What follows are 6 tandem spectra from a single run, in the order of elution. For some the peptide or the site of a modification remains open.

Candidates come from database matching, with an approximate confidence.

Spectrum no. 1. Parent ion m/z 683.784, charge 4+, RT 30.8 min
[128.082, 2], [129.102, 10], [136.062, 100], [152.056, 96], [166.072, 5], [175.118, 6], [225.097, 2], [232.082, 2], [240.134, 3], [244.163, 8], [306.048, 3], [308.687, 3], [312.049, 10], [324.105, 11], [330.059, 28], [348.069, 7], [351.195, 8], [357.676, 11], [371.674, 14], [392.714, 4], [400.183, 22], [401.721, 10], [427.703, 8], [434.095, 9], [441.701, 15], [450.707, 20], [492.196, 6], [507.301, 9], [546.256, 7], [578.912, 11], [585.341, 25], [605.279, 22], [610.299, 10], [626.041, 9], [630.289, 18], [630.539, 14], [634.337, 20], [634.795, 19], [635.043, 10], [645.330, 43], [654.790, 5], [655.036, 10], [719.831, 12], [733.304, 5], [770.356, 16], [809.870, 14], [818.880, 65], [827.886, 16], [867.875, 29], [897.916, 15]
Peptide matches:
1) RS[+79.9663]PALHGTPTAGC[+57.0215]GS[+79.9663]RGPS[+79.9663]PSASQR 65%
2) RS[+79.9663]PALHGT[+79.9663]PTAGC[+57.0215]GSRGPS[+79.9663]PSASQR 20%
3) none of these 15%
Same sequence; the site is what is uncertain.
From protein: Structure-specific endonuclease subunit SLX4 (SLX4, Q8IY92); Residues: 583-607; Precursor neutral mass: 2731.107 Da
Annotation (top candidate):
  175.118 y1+
  324.105 b2+
  351.195 b7-H3PO4++
  357.676 y7-H3PO4++
  371.674 b6++
  400.183 b7++
  401.721 b8-H3PO4++
  441.701 b8-H2O++
  450.707 b8++
  492.196 b4+
  507.301 b5-H3PO4+
  605.279 b5+
  645.330 y6+
  733.304 y14-H3PO4++
  867.875 y17-H3PO4++

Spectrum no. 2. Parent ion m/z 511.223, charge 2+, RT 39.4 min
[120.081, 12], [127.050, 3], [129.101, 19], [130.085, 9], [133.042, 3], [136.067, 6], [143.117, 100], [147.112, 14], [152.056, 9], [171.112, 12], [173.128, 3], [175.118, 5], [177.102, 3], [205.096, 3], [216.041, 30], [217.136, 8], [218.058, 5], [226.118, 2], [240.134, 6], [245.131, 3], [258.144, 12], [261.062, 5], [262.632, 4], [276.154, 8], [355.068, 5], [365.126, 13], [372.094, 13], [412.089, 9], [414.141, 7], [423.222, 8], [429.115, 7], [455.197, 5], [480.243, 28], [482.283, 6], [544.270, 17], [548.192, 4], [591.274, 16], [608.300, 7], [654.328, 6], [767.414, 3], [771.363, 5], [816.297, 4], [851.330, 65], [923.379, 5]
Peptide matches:
1) GIY[+79.9663]QGFEK 99%
Monoisotopic mass: 1020.4318 Da; Share of listed intensity explained: 72%; Bond coverage: 6 of 7; From protein: Protein kinase C delta type (PRKCD, Q05655); Residues: 311-318; Precursor neutral mass: 1020.431 Da; Order not fixed by the main ion series: G1-I2
Annotation:
  120.081 imm(F)
  129.101 y1-H2O+
  130.085 y1-NH3+
  143.117 a2+
  147.112 y1+
  171.112 b2+
  177.102 int GF-CO
  205.096 int GF
  216.041 imm(Y(ph))
  258.144 y2-H2O+
  276.154 y2+
  372.094 int Y[+79.9663]Q
  414.141 b3+
  423.222 y3+
  429.115 int Y[+79.9663]QG
  480.243 y4+
  591.274 y5-NH3+
  608.300 y5+
  851.330 y6+

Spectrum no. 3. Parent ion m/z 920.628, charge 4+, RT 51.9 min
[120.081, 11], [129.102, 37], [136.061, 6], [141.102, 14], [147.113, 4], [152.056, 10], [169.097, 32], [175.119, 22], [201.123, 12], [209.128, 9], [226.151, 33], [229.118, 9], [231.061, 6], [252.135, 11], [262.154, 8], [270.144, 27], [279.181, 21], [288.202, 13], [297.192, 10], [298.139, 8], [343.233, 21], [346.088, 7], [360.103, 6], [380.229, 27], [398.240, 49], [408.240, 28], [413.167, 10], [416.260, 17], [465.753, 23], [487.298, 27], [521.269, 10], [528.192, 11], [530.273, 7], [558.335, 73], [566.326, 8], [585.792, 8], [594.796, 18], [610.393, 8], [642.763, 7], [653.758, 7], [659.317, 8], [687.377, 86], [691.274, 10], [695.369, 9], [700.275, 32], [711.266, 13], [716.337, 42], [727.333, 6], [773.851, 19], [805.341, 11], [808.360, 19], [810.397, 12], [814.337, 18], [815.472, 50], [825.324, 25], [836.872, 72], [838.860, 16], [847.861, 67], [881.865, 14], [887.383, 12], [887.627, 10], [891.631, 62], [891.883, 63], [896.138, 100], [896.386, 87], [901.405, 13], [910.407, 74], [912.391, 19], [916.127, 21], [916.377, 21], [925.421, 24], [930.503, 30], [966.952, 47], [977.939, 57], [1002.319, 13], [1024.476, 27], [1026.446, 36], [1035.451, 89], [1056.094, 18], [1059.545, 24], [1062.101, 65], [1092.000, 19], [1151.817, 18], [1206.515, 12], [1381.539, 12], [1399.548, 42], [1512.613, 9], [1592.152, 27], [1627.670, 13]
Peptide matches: no confident match
Precursor neutral mass: 3678.483 Da

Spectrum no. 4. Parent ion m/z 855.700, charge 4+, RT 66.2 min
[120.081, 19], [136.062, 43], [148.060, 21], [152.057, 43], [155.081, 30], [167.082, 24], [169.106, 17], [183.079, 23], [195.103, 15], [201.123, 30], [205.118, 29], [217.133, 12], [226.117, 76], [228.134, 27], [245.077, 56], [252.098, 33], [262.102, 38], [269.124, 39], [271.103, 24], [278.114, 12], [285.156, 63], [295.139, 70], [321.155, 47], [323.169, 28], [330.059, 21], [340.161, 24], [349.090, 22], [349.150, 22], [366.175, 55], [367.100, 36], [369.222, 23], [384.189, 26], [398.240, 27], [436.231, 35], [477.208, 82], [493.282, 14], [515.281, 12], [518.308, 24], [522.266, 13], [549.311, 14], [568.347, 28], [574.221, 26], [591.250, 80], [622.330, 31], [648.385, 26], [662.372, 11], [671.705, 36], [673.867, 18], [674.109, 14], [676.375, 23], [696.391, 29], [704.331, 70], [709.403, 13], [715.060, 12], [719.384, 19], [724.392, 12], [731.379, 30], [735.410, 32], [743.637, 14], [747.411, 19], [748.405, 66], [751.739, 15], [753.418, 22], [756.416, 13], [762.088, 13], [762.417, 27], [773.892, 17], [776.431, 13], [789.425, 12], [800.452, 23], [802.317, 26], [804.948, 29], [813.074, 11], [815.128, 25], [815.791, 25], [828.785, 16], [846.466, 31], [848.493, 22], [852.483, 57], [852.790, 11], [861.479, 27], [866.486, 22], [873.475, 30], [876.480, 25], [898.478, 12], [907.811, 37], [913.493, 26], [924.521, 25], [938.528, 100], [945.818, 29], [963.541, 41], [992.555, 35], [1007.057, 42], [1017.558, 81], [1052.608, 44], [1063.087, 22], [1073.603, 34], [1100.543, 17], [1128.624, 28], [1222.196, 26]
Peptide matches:
1) QAS[+79.9663]PQNLGTPGLLHPQTSPLLHSLVGQHILSV 90%
Monoisotopic mass: 3418.7762 Da; Share of listed intensity explained: 19%; Bond coverage: 10 of 31; From protein: Multifunctional protein CAD (CAD, P27708); Residues: 1898-1929; Precursor neutral mass: 3418.771 Da; Order not fixed by the main ion series: Q1-S3, P4-T9, P10-H14, P15-T17, S18-H22, S23-L24, H28-L30, S31-V32
Annotation:
  183.079 b2-NH3+
  205.118 y2+
  269.124 b3-H3PO4+
  349.090 b3-H2O+
  366.175 b4-H3PO4+
  367.100 b3+
  568.347 y5+
  696.391 y6+
  735.410 y7-H2O+
  747.411 b15-H3PO4++
  753.418 y7+
  800.452 y15++
  802.317 b7-NH3+
  815.128 y23+++
  852.483 y8+
  963.541 y18++
  1052.608 y10+
  1222.196 y23++

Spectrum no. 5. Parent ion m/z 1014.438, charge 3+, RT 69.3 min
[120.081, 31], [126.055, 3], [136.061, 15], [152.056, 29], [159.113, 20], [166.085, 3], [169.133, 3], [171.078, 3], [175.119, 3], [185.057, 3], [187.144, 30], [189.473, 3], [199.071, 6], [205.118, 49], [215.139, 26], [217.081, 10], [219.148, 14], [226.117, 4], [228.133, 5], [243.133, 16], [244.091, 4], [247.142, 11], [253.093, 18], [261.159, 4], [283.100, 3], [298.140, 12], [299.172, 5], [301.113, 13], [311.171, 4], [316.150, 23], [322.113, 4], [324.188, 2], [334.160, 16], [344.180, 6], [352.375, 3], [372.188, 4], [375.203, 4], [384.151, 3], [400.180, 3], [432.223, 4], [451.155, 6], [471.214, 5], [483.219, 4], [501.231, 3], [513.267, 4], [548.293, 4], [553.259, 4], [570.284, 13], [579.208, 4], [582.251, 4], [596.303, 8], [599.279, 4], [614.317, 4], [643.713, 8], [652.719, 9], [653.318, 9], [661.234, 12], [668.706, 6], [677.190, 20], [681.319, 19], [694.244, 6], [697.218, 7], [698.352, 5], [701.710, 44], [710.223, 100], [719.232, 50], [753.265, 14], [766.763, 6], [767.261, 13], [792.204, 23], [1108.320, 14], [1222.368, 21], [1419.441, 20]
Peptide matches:
1) HDS[+79.9663]EQDNSDNNTIFVQGLGENVTIESV 90%
Monoisotopic mass: 3040.2935 Da; Share of listed intensity explained: 64%; Bond coverage: 9 of 26; From protein: RNA-binding protein FUS (FUS, P35637); Residues: 275-301; Precursor neutral mass: 3040.292 Da; Order not fixed by the main ion series: H1-D2, S3-Q5, D6-D9, I13-V22, T23-I24, S26-V27
Annotation:
  120.081 imm(F)
  187.144 int TI-CO
  199.071 int ES-H2O
  205.118 y2+
  215.139 int TI
  217.081 int ES
  219.148 int FV-CO
  228.133 int VQ
  243.133 int IE
  244.091 int QD
  247.142 int FV
  253.093 b2+
  261.159 int IF
  299.172 int QGL
  301.113 int GEN
  316.150 y3-H2O+
  322.113 b3-H3PO4+
  334.160 y3+
  344.180 int TIE
  375.203 int FVQ
  400.180 int GENV
  432.223 int FVQG
  451.155 b4-H3PO4+
  548.293 y5+
  579.208 b5-H3PO4+
  668.706 b11++
  677.190 b5+
  694.244 b6-H3PO4+
  710.223 b12-H2O++
  719.232 b12++
  766.763 b13-H2O++
  767.261 b13-NH3++
  1108.320 b9+
  1222.368 b10+
  1419.441 b12-H2O+

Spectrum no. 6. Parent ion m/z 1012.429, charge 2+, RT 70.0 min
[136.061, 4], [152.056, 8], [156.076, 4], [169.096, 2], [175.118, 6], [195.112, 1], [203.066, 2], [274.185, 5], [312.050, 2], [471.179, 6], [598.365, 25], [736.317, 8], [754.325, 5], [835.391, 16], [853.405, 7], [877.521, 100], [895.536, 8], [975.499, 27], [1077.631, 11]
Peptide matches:
1) SDS[+79.9663]QAS[+79.9663]LTVPLS[+79.9663]PQVVR 75%
2) S[+79.9663]DSQAS[+79.9663]LTVPLS[+79.9663]PQVVR 5%
3) none of these 20%
Same sequence; the site is what is uncertain.
From protein: Guanine nucleotide exchange protein SMCR8 (SMCR8, Q8TEV9); Residues: 487-503; Precursor neutral mass: 2022.843 Da
Annotation (top candidate):
  175.118 y1+
  203.066 b2+
  274.185 y2+
  471.179 b5-H3PO4+
  598.365 y5+
  877.521 y8-H3PO4+
  975.499 y8+
  1077.631 y10-H3PO4+

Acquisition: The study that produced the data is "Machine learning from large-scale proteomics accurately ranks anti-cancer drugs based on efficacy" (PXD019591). Sample source (organism): Homo sapiens. Sample details: material: cancer cell line. The peptides come from proteins digested with trypsin. These spectra were measured on Q Exactive Plus.